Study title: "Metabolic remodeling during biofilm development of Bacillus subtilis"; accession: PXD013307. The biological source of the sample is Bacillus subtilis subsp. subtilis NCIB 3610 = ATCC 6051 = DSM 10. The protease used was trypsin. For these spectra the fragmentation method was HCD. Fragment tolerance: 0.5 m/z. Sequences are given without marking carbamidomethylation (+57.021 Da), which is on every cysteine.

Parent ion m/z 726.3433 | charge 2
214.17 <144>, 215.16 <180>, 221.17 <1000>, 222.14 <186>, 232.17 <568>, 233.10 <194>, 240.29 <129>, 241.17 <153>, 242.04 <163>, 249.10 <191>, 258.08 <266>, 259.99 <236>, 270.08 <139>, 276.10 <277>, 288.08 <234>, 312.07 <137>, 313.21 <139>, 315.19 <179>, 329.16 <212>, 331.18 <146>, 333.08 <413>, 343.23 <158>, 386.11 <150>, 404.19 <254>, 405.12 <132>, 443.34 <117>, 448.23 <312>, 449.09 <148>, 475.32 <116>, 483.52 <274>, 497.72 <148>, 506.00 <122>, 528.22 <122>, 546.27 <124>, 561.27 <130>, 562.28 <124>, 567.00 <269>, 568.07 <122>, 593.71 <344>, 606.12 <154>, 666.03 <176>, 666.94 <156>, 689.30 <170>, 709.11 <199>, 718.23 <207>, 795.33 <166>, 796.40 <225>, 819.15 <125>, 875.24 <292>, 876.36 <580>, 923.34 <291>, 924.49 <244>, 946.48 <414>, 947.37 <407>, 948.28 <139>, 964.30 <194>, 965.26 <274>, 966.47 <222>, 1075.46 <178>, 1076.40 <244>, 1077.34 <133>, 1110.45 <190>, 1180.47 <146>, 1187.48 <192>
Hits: {"TFQEAGEQITDGR": "99%"}
Mods: none
Chemical formula: C60H94N18O24
Theoretical neutral mass: 1450.6688 Da
Precursor mass error: +2.2 ppm
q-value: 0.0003
Protein match: ATP-dependent helicase/deoxyribonuclease subunit B (addB, P23477)
Protein positions: 1095-1107
Organism: Bacillus subtilis
Residues whose order the peaks leave open: T1-F2, A5-E7, T10-D11, G12-R13
Marked peaks:
232.17  y2
448.23  y4
561.27  y5
689.30  y6
946.48  y9
1075.46  y10
249.10  b2
214.17  y2-H2O
215.16  y2-NH3
329.16  y3-H2O
221.17  a2